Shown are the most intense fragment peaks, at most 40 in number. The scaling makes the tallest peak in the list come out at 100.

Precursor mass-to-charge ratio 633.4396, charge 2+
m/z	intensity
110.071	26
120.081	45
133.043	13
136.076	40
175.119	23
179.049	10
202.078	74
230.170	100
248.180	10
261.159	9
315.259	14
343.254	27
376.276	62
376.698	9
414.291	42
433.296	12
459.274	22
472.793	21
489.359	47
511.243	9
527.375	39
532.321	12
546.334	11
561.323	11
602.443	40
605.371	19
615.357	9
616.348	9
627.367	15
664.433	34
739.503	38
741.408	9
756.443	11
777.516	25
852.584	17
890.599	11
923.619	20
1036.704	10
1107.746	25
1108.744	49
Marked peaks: 376.276 y1; 489.359 y2; 602.443 y3; 739.503 y4; 852.584 y5; 923.619 y6; 343.254 b1; 414.291 b2; 527.375 b3; 664.433 b4; 777.516 b5; 890.599 b6; 315.259 a1; 110.071 H immonium; 230.170 whole tag
Best hit: (+229.16)-LALHLLK(+229.16)
Estimated confidence: 99%
Could also be: none
Calculated monoisotopic mass: 1264.8637 Da
Bonds covered: 6 of 6
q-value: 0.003
Neutral mass: 1264.865 Da

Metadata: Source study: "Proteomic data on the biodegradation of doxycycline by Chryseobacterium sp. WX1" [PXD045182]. Taxon: Chryseobacterium sp. P567. Recorded for this sample: strain: WX1; material: cells; time: 24 h; medium: doxycycline degradation medium. The digesting enzyme was trypsin. For these measurements the instrument was Orbitrap Exploris 480 and fragmentation was done by HCD.